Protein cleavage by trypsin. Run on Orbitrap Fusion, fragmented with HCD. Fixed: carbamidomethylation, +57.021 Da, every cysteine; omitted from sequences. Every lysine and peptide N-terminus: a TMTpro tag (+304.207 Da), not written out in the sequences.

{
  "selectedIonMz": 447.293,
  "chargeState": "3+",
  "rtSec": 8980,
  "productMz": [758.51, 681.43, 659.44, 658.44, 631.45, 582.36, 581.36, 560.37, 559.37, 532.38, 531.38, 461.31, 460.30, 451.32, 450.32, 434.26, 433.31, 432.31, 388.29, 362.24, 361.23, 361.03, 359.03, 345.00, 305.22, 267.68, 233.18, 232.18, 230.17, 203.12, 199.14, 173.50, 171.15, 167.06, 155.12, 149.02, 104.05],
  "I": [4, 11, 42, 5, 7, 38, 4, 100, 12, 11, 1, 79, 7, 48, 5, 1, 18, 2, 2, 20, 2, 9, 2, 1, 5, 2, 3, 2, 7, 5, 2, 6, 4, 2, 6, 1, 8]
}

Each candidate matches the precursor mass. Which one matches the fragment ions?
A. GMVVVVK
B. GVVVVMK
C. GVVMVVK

Best fit: B
A count of matched b and y ions gives 2 for A, 8 for B and 4 for C.

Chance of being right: 99%
Labelled peaks: Imm-M 104.05, internal VV-28 171.15, internal VV 199.14, cleaved tag 305.22, b1 362.24, a2 433.31, y1 451.32, b2 461.31, a3 532.38, b3 560.37, y2 582.36, a4 631.45, b4 659.44, y3 681.43, b5 758.51